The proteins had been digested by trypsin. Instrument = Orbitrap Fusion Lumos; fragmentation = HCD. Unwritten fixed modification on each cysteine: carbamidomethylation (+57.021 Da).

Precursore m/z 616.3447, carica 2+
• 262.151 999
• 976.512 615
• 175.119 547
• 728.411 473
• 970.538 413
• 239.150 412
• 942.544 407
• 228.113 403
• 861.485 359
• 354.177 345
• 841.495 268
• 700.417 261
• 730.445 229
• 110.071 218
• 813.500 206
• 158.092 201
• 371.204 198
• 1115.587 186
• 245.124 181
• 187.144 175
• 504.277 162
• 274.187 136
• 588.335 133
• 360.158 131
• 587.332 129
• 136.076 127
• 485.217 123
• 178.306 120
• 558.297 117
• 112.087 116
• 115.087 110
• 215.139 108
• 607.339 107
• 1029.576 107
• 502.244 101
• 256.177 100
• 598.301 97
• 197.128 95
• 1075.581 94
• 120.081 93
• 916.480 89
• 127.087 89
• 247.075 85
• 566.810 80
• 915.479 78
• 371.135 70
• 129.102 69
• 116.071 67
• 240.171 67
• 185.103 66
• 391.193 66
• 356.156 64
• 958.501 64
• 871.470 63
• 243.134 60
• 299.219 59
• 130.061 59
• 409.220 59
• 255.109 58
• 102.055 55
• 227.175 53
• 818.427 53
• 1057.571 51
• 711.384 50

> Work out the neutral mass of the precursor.
In daltons, 1230.675, from (m/z − 1.00728) × 2.

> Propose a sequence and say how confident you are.
VRDMLILESR - confident, 99%

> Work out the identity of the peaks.
102.055 [immonium E]; 112.087 [immonium R-NH3]; 158.092 [y1-NH3]; 175.119 [y1]; 215.139 [int LE-CO]; 227.175 [int LI]; 239.150 [b2-NH3]; 243.134 [int LE]; 245.124 [y2-NH3]; 247.075 [int DM]; 256.177 [b2]; 262.151 [y2]; 354.177 [b3-NH3]; 360.158 [int DML]; 371.204 [b3]; 391.193 [y3]; 485.217 [b4-NH3]; 502.244 [b4]; 504.277 [y4]; 558.297 [y9-NH3^2]; 566.810 [y9^2]; 598.301 [b5-NH3]; 607.339 [p-H2O^2]; 700.417 [a6]; 711.384 [b6-NH3]; 728.411 [b6]; 730.445 [y6]; 813.500 [a7]; 841.495 [b7]; 861.485 [y7]; 942.544 [a8]; 958.501 [y8-H2O]; 970.538 [b8]; 976.512 [y8]; 1029.576 [a9]; 1057.571 [b9]; 1115.587 [y9-NH3]

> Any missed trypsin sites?
Missed cleavages: 1; C-terminal to R2.